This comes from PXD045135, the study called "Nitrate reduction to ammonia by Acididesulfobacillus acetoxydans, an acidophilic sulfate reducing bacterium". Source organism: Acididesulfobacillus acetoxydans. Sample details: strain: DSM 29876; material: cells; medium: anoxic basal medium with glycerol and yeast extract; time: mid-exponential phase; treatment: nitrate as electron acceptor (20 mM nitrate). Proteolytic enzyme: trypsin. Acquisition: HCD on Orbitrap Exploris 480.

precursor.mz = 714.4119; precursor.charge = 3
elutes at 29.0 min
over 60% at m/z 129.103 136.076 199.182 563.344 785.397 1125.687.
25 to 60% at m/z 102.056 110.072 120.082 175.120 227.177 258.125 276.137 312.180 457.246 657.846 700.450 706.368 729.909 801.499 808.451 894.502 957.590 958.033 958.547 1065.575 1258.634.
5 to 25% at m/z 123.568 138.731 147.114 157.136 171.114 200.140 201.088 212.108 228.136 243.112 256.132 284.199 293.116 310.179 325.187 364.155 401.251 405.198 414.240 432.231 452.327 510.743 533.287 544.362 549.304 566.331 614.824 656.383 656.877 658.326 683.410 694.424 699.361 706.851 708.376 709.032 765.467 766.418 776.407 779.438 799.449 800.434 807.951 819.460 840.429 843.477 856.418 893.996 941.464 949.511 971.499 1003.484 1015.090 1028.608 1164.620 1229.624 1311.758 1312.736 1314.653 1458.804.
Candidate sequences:
1. LLGATAGVFGEPAGVTGVAGLKR: 0.99
Chemical formula: C96H161N27O28
Calculated mass: 2140.2004 Da
Precursor mass error: +6.3 ppm
Share of listed intensity explained: 41%
Bonds covered: 15 of 22
Order taken from the database: G10-E11, G14-V15, G17-V18, A19-K22
Fragment annotation: imm. E (102.056) | imm. F (120.082) | y1 (175.120) | a2 (199.182) | y3-NH3 2+ (200.140) | b2 (227.177) | AGV internal (228.136) | b3 (284.199) | PAGV internal (325.187) | y8 2+ (401.251) | y5 (544.362) | y12 2+ (563.344) | b7-H2O (566.331) | y14 2+ (656.383) | b8 (683.410) | y7 (700.450) | y15 2+ (729.909) | y16 2+ (779.438) | y17-NH3 2+ (799.449) | y8 (801.499) | y17 2+ (807.951) | y18 2+ (843.477) | y19 2+ (893.996) | y19 2+ isotope (894.502) | y21-NH3 2+ (949.511) | y10 (957.590) | y21 2+ (958.033) | y11 (1028.608) | y12 (1125.687) | y14 (1311.758) | y15 (1458.804)